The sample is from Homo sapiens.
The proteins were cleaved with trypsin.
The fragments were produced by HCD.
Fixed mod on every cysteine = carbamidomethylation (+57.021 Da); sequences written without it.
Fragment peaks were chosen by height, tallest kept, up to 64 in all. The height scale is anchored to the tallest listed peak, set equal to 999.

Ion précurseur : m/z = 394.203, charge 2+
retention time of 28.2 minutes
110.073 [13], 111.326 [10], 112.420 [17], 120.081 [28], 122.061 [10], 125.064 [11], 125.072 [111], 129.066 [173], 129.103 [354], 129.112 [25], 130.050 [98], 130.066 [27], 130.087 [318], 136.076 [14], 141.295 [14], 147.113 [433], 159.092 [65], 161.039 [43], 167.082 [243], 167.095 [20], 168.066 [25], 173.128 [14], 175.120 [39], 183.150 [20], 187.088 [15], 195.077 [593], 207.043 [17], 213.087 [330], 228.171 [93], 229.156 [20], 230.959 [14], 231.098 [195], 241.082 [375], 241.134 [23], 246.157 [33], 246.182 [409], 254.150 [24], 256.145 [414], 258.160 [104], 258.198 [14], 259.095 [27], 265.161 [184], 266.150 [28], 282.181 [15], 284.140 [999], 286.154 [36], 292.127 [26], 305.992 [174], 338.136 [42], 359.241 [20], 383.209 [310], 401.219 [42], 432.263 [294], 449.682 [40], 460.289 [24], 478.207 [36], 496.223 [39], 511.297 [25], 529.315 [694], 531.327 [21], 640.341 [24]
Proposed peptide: EEPWVK
How sure: strong, 95%
Elemental formula: C37H54N8O11 | Share of listed intensity explained: 49% | Bond coverage: 4 of 5 | Protein match: Zinc finger protein 449 (ZNF449, Q6P9G9) | Precursor neutral mass: 786.391 Da | Order taken from the database: none
Labelled peaks: 129.103: y1-18, 130.087: y1-17, 147.113: y1, 159.092: immonium W, 228.171: y2-18, 229.156: y2-17, 231.098: a2, 241.082: b2-18, 246.182: y2, 259.095: b2, 265.161: y4(2+), 338.136: b3-18, 383.209: PWV internal, 432.263: y3, 529.315: y4, 640.341: y5-18